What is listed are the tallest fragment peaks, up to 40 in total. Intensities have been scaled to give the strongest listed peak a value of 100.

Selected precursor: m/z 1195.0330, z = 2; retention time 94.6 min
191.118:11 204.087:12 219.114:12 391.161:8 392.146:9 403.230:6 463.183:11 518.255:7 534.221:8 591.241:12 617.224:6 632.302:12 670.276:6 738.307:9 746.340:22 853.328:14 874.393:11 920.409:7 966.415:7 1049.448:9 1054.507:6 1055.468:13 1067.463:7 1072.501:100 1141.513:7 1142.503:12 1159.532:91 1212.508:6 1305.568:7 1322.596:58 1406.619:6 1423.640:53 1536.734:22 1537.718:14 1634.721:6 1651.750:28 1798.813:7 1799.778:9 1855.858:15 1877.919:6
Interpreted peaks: 403.230: y3; 518.255: y4; 632.302: y5; 746.340: y6; 874.393: y7; 1072.501: y9; 1159.532: y10; 1322.596: y11; 1423.640: y12; 1536.734: y13; 1651.750: y14; 1798.813: y15; 1855.858: y16; 219.114: b2; 463.183: b4; 534.221: b5; 591.241: b6; 738.307: b7; 853.328: b8; 966.415: b9; 1067.463: b10; 1054.507: y9-H2O; 1055.468: y9-NH3; 1141.513: y10-H2O; 1142.503: y10-NH3; 1305.568: y11-NH3; 1406.619: y12-NH3; 1634.721: y14-NH3; 1049.448: b10-H2O; 1212.508: b11-H2O; 191.118: a2; 391.161: internal DAGF; 392.146: internal FED; 670.276: internal PTQNND
Candidate: AFEDAGFDLTYSPTQNNDQQK
ID confidence: secure, 99%
Chemical formula: C103H149N27O39
Calculated mass: 2388.0506 Da
Matched intensity: 92%
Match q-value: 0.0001

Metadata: Protease: trypsin.